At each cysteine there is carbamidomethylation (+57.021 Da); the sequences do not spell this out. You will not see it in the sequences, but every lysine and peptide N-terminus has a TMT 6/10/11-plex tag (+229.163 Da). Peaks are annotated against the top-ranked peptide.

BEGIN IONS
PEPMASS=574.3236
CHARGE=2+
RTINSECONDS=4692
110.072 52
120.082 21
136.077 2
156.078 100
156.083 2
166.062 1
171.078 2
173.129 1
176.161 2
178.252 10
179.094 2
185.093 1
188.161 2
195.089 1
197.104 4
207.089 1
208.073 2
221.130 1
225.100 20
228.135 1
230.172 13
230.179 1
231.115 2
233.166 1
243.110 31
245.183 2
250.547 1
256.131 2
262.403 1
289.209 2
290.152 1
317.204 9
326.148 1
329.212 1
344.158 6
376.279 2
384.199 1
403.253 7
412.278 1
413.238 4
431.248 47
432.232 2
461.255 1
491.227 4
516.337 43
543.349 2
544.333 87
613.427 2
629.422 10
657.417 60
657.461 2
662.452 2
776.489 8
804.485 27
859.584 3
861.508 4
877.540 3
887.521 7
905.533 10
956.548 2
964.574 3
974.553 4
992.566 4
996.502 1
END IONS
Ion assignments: 156.078 [y1 +H] | 243.110 [y2 +S] | 344.158 [y3 +T] | 491.227 [y4 +F] | 317.204 [b1 +S] | 431.248 [b2 +N] | 544.333 [b3 +I] | 657.417 [b4 +I] | 804.485 [b5 +F] | 905.533 [b6 +T] | 992.566 [b7 +S] | 225.100 [y2-H2O] | 326.148 [y3-H2O] | 413.238 [b2-H2O] | 887.521 [b6-H2O] | 974.553 [b7-H2O] | 289.209 [a1] | 403.253 [a2] | 516.337 [a3] | 629.422 [a4] | 776.489 [a5] | 877.540 [a6] | 964.574 [a7] | 228.135 [internal NI] | 110.072 [imm. H] | 120.082 [imm. F] | 230.172 [tag ion]
Assignment: SNIIFTSH
Est. probability: 0.99
Mods: only the fixed ones
Precursor error: +7.9 ppm
Intensity explained: 88%
Cleavages seen: 7 of 7
From protein: ABC transporter related (Dhaf_1560, B8FP85)
Location: 510-517
Precursor neutral mass: 1146.633 Da
Peptide ends: one end was not made by the enzyme
Residues whose order the peaks leave open: none

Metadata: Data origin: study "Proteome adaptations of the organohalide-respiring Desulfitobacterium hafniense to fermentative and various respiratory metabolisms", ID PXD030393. The sample is from Desulfitobacterium hafniense DCB-2. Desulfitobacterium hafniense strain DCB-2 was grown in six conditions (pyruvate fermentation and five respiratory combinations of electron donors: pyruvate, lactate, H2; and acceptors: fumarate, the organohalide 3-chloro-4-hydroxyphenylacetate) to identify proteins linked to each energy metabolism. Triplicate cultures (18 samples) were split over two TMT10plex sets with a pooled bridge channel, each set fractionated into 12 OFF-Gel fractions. Cell pellets sonicated, SDS-solubilised, FASP digestion with Lys-C/trypsin, TMT10plex labelling, pooled, OFF-Gel fractionation into 12 fractions; nano RP C18 LC on Orbitrap Fusion Lumos, top-speed DDA with HCD. Sample details: strain: DCB-2; material: cells; extract: OFF-Gel peptide fraction; fraction: 10. The digesting enzyme was trypsin. MS/MS on Orbitrap Fusion Lumos, fragmentation by HCD.